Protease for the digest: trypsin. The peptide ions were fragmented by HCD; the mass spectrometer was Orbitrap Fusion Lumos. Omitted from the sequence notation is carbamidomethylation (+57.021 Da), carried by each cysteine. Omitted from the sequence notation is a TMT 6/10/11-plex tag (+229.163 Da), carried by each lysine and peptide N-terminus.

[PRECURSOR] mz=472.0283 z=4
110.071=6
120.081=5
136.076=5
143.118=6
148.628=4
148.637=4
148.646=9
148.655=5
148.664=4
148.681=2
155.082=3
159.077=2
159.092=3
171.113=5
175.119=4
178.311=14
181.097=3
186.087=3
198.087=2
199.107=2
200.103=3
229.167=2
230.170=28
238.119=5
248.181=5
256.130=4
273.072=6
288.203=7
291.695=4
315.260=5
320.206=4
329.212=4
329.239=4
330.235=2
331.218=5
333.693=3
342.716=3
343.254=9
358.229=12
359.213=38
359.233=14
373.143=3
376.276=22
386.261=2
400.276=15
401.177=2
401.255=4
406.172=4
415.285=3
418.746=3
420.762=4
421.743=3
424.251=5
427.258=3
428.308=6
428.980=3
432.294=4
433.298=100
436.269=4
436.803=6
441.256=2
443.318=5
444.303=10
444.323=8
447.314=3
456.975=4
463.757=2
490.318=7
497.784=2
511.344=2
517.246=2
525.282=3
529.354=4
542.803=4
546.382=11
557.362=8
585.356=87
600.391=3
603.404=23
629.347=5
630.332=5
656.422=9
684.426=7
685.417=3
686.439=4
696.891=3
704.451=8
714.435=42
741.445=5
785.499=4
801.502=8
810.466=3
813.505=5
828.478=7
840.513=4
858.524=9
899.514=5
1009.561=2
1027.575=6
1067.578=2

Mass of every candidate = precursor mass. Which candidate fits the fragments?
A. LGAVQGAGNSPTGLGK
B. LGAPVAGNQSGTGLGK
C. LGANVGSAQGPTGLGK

Which one? C, LGANVGSAQGPTGLGK. Tally of matched b and y ions: 9 for A, 7 for B and 16 for C.

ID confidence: 0.99
Peak labels: 143.118 internal-GL-CO | 155.082 internal-GP | 159.077 internal-SA | 171.113 internal-GL | 181.097 internal-PT-H2O | 186.087 internal-AN | 199.107 internal-PT | 200.103 internal-AQ | 230.170 tag ion | 238.119 internal-GPT-H2O | 256.130 internal-GPT | 315.260 a1 | 343.254 b1 | 376.276 y1 | 400.276 b2 | 401.255 y6++ | 415.285 y2-H2O | 420.762 y7-H2O++ | 433.298 y2 | 443.318 a3 | 529.354 y3-NH3 | 546.382 y3 | 557.362 a4 | 585.356 b4 | 603.404 y4 | 684.426 b5 | 686.439 y5-H2O | 704.451 y5 | 741.445 b6 | 801.502 y6 | 810.466 b7-H2O | 828.478 b7 | 840.513 y7-H2O | 858.524 y7 | 899.514 b8 | 1009.561 b9-H2O | 1027.575 b9 | 1067.578 b10-NH3